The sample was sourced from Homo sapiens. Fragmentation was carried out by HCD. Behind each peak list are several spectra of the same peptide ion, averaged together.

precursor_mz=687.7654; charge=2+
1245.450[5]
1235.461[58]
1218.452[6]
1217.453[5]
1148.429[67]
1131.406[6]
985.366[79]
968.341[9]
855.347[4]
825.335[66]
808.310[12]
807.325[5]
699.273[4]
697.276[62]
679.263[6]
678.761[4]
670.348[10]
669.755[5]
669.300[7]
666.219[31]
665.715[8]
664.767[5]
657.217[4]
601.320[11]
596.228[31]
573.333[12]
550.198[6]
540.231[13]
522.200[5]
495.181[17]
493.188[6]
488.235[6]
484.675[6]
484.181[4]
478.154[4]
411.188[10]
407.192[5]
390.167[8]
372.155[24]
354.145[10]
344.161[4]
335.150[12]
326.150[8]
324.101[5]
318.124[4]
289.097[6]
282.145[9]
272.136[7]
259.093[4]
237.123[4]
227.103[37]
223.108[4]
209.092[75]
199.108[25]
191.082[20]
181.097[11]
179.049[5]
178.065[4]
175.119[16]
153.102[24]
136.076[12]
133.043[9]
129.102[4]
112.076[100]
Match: [+42.0106]-PSYC[+57.0215]QTTC[+57.0215]C[+57.0215]R [0.99]
Elemental formula: C53H83N17O20S3 | Calculated monoisotopic mass: 1373.5162 Da | Explained intensity: 75% | Bonds covered: 9 of 9 | Protein: Keratin-associated protein 4-4 (KRTAP4-4, Q9BYR3) | Protein positions: 23-32 | Protein's organism: Homo sapiens | Order taken from the database: none
Interpreted peaks: 112.076 a1, 985.366 y7, 209.092 b2-H2O, 1148.429 y8, 825.335 y6, 697.276 y5, 1235.461 y9, 227.103 b2, 596.228 y4, 199.108 a2, 372.155 b3-H2O, 495.181 y3, 175.119 y1, 808.310 y6-NH3, 136.076 imm. Y, 335.150 y2, 133.043 imm. C(cam), 968.341 y7-NH3, 390.167 b3, 289.097 int(C[+57.0215]Q), 1218.452 y9-H2O 13C, 484.675 y7-NH3 2+, 550.198 b4, 1131.406 y8-NH3, 493.188 y7 2+, 1217.453 y9-H2O, 522.200 a4, 807.325 y6-H2O, 324.101 int(YC[+57.0215]), 318.124 y2-NH3, 484.181 y7-H2O 2+, 478.154 y3-NH3, 678.761 parent-H2O 2+